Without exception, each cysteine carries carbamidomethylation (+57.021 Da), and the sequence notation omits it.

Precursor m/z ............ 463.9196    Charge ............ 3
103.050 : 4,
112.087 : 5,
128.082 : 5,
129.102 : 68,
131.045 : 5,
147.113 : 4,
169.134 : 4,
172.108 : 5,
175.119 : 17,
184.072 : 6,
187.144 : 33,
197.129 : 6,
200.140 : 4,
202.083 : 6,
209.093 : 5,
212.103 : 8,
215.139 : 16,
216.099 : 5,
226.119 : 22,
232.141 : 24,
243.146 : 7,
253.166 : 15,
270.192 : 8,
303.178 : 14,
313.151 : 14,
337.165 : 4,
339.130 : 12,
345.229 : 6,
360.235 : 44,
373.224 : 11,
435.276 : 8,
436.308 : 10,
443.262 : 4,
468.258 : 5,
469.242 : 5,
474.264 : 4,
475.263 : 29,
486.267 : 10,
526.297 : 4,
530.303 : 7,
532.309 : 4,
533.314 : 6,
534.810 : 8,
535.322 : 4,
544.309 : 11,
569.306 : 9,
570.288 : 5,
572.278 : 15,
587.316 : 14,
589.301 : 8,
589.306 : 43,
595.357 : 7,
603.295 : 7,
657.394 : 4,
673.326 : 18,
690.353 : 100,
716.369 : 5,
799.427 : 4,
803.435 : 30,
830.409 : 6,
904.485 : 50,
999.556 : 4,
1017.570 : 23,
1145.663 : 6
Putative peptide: (carb)-SNKITITNDKGR - good, 90%
Mods: carbamylation on the N-terminus
Calculated mass: 1388.7372 Da
Precursor error: -0.2 ppm
Intensity explained: 62%
Bond coverage: 11 of 11
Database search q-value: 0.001
Interpreted peaks: 103.050 (a1); 112.087 (R-NH3 immonium); 131.045 (b1); 172.108 (y3-NH3++); 175.119 (y1); 187.144 (IT-CO internal); 197.129 (IT-H2O internal); 215.139 (IT internal); 216.099 (TN internal); 232.141 (y2); 243.146 (NK internal); 337.165 (y6-NH3++); 360.235 (y3); 468.258 (b4-H2O); 469.242 (b4-NH3); 475.263 (y4); 486.267 (b4); 569.306 (b5-H2O); 570.288 (b5-NH3); 572.278 (y5-NH3); 587.316 (b5); 589.306 (y5); 673.326 (y6-NH3); 690.353 (y6); 803.435 (y7); 904.485 (y8); 999.556 (y9-H2O); 1017.570 (y9); 1145.663 (y10)

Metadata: Sample organism: Saccharomyces cerevisiae. Sample details: material: cell lysate; extract: GFP-Trap immunoprecipitate. Cleavage enzyme: trypsin. Instrument | Q Exactive HF. Peaks come from MaxQuant's processed lists, in which most multiply charged fragments are given as 1+.